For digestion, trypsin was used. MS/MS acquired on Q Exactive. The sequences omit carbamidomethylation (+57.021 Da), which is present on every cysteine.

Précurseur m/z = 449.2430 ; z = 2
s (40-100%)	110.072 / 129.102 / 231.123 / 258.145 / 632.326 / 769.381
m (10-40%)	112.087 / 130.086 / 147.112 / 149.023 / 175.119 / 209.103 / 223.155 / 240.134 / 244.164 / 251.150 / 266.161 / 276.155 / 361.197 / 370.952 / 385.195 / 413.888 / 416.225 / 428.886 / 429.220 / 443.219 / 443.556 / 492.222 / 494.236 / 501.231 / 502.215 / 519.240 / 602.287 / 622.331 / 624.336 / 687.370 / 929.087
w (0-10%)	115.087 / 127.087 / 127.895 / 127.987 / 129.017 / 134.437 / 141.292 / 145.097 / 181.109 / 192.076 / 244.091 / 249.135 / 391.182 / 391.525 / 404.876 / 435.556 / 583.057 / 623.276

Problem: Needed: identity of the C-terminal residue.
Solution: K, that is, lysine.

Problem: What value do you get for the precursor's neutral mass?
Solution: With 1.00728 as the proton mass, (m/z − 1.00728) × 2 = 896.471 Da.

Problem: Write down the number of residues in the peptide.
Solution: It has 7 residues.

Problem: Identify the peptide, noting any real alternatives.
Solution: KHIQDEK [99%]

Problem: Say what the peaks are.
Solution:
m/z 147.112: y1
m/z 276.155: y2
m/z 391.182: y3
m/z 519.240: y4
m/z 632.326: y5
m/z 769.381: y6
m/z 385.195: y6^2
m/z 266.161: b2
m/z 622.331: b5
m/z 129.102: y1-18
m/z 130.086: y1-17
m/z 258.145: y2-18
m/z 501.231: y4-18
m/z 502.215: y4-17
m/z 249.135: b2-17
m/z 494.236: int(HIQD)
m/z 110.072: immonium H

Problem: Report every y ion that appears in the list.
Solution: y1, y2, y3, y4, y5 and y6.

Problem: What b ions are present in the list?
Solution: b2 and b5.

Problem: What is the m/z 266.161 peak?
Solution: The peak at m/z 266.161 is b2: the first 2 residues (KH), charge 1+.